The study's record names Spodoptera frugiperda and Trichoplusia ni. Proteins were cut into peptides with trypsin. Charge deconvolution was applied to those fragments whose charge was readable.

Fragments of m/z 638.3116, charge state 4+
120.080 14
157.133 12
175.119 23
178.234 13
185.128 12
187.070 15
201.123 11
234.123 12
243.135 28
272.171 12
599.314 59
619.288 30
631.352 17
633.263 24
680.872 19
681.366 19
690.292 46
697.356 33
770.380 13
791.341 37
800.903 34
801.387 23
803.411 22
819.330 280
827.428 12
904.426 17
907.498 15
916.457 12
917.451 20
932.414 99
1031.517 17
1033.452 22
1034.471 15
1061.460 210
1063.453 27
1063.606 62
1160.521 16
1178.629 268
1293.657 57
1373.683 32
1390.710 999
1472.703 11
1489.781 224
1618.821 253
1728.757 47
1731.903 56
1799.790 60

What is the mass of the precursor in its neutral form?
From (m/z − 1.00728) × 4 we get 2549.217 Da.

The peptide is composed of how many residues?
It has 22 residues.

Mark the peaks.
1390.710 (y12), 819.330 (b7), 1178.629 (y10), 1618.821 (y14), 1489.781 (y13), 1061.460 (b9), 932.414 (b8), 1063.606 (y9), 1293.657 (y11), 1731.903 (y15), 690.292 (b6), 791.341 (a7), 800.903 (y14-H2O 2+), 1373.683 (y12-NH3), 243.135 (internal EL), 633.263 (b5), 175.119 (y1), 631.352 (y6), 904.426 (a8), 1160.521 (b10), 187.070 (internal GE), 907.498 (y8), 201.123 (internal TV)

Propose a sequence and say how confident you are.
ERDTMGELEVPDDRLYGAQTVR (confidence 0.98)

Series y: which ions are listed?
y1, y6, y8, y9, y10, y11, y12, y13, y14 and y15.